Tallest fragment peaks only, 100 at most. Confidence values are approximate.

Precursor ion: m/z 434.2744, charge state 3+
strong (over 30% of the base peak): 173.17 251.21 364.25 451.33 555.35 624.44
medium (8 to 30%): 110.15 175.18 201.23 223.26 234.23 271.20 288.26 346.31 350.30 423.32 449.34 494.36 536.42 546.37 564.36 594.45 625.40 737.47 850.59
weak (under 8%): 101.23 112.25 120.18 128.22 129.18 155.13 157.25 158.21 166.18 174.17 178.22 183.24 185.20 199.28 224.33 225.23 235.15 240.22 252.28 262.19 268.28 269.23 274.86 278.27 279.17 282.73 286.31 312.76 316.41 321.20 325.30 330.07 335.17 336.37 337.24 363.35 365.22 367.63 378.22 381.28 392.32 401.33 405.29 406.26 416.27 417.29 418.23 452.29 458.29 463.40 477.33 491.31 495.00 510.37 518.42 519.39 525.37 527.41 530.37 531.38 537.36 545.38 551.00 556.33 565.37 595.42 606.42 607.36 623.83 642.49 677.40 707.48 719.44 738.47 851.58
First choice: no peptide assigned

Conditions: Sample conditions: organism: Salmonella enterica serovar Typhimurium; material: cells; medium: M9CA medium with glucose. Digested with trypsin. For these measurements the instrument was Orbitrap Fusion Lumos. Fragment tolerance: 0.5 m/z.